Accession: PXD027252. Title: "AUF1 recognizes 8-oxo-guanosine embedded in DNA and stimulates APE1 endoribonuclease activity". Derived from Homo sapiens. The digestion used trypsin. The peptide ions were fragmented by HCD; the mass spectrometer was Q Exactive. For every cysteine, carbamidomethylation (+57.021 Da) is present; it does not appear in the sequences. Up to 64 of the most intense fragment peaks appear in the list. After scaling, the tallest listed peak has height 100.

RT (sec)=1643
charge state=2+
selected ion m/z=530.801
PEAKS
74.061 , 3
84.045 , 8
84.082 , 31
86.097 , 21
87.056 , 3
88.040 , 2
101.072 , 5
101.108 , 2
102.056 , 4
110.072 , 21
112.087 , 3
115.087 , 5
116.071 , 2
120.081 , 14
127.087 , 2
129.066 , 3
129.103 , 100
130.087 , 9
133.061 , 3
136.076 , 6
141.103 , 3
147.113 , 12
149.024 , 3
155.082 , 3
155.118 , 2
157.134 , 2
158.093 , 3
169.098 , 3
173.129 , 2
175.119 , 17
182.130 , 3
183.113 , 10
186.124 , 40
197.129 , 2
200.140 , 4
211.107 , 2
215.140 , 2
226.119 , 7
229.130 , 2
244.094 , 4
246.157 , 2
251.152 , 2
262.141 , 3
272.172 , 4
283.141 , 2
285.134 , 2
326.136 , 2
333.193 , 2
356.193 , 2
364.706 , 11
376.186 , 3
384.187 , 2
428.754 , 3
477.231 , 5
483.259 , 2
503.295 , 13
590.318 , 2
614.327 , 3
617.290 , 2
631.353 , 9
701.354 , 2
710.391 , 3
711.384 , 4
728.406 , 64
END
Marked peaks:
y1 +R	175.12
y2 +A	246.16
y3 +S	333.19
b6	728.41
b6++	364.71
y1-NH3	158.09
y2-NH3	229.13
b2-H2O	183.11
b6-H2O	710.39
b6-NH3	711.38
b6-NH3++	356.19
a2	173.13
immonium Q-NH3	84.05
immonium K-NH3	84.08
immonium L/I	86.10
immonium D	88.04
immonium Q	101.07
immonium K	101.11
immonium R-NH3	112.09
Leading candidate: SLQDKRSAR [85%]; other [15%]
Mods: none | Cleavages seen: 3 of 8 | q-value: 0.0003 | Source protein: Autophagy-related protein 2 homolog A (ATG2A, Q2TAZ0)